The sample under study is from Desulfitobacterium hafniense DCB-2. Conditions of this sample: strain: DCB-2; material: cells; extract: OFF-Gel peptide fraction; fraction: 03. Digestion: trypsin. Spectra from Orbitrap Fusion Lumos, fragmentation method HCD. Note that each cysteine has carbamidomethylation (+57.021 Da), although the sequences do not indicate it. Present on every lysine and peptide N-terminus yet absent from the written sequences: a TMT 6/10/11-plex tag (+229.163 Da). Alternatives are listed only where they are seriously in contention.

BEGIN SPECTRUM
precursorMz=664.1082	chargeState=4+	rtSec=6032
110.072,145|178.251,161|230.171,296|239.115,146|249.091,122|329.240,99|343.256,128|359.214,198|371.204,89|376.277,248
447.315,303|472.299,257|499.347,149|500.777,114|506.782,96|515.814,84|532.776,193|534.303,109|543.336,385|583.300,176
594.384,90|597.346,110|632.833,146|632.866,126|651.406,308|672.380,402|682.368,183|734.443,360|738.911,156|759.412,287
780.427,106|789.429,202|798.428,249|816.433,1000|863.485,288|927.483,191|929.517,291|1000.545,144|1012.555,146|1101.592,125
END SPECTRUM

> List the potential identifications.
ELAESGLTM[Oxidation]LVVTHEM[Oxidation]GFAK
ID confidence: almost certain, 99%
Next best: none

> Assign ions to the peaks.
376.28	y1 +K
447.32	y2 +A
594.38	y3 +F
651.41	y4 +G
927.48	y6 +EM[Oxidation]
532.78	y7++ +H
583.30	y8++ +T
632.83	y9++ +V
682.37	y10++ +V
738.91	y11++ +L
359.21	b1 +E
472.30	b2 +L
543.34	b3 +A
672.38	b4 +E
759.41	b5 +S
816.43	b6 +G
929.52	b7 +L
734.44	y5-CH4SO
863.49	y6-CH4SO
1000.55	y7-CH4SO
500.78	y7-CH4SO++
1101.59	y8-CH4SO
1012.56	b8-H2O
239.12	TH internal
249.09	TM[Oxidation] internal
110.07	Imm-H
230.17	whole tag

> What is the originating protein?
ABC transporter related (Dhaf_2298, B8FT95), residues 184 to 203.

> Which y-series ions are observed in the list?
y1, y2, y3, y4, y6, y7, y8, y9, y10 and y11.

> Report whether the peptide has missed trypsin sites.
Missed cleavages: none.